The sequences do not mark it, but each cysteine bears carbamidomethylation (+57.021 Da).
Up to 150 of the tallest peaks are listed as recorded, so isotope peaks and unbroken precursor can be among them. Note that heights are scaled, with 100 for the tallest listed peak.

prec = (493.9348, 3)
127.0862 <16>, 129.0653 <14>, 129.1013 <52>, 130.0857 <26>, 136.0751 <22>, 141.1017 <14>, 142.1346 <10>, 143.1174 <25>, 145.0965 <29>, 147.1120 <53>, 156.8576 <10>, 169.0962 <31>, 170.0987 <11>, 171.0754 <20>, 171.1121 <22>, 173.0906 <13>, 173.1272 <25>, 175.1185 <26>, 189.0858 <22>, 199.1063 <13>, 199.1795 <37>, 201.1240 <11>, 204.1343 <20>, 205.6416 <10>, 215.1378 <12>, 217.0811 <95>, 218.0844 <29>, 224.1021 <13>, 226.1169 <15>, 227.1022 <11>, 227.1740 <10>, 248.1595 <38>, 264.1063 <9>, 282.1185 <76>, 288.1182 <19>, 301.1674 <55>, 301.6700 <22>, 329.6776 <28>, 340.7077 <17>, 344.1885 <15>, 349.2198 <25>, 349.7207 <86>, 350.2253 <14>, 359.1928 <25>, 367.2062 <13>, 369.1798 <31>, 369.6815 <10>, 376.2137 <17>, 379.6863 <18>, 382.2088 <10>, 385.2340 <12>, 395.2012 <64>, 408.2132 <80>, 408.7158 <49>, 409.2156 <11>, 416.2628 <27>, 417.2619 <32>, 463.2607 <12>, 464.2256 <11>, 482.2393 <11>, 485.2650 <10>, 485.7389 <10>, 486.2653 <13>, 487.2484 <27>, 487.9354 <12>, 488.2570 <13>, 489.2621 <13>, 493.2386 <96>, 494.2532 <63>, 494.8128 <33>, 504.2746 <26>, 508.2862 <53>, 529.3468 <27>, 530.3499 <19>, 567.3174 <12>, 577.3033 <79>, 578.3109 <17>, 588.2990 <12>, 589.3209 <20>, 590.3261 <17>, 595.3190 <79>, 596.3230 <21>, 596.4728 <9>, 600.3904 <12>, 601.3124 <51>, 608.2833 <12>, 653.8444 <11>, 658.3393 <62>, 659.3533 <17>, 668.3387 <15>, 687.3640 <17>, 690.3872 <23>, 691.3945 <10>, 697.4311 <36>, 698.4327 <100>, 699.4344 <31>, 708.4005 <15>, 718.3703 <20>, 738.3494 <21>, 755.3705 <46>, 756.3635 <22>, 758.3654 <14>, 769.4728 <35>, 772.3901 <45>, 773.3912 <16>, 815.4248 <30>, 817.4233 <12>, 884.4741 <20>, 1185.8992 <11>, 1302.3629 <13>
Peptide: SGHILSLNGPQQTK (prob. 99%)
Formula: C63H106N20O21
Calculated monoisotopic mass: 1478.7841 Da
Error: -1.1 ppm
Intensity explained: 32%
Bond coverage: 11 of 13
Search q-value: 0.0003
From protein: FLYWCH transcription factor 3 (flh-3, Q9XWQ6)
Location: 215-228
Taxon: Caenorhabditis elegans
Observed mass: 1478.783 Da
Order taken from the database: S1-H3
Matched peaks: 577.30 -> b6-H2O+, 595.32 -> b6+, 282.12 -> b3+, 395.20 -> b4+, 301.17 -> y5++, 147.11 -> y1+, 508.29 -> b5+, 129.10 -> y1-H2O+, 755.37 -> y7-NH3+, 772.39 -> y7+, 248.16 -> y2+, 329.68 -> y6++, 487.25 -> y4-NH3+, 130.09 -> y1-NH3+, 504.27 -> y4+, 359.19 -> y3-NH3+, 690.39 -> b7-H2O+, 301.67 -> y5++ 13C, 596.32 -> b6+ 13C, 376.21 -> y3+, 578.31 -> b6-H2O+ 13C, 773.39 -> y7+ 13C, 708.40 -> b7+, 486.27 -> y4-H2O+, 367.21 -> a4+, 691.39 -> b7-H2O+ 13C, 382.21 -> int(LNGP), 264.11 -> b3-H2O+

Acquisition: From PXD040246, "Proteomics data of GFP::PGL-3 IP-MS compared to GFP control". Taxon: Caenorhabditis elegans. Experimental condition: material: embryos; treatment: heat stress (26 °C); extract: GFP-Trap immunoprecipitation. Digestion was done with trypsin. Instrument = Orbitrap Exploris 480; fragmentation = HCD.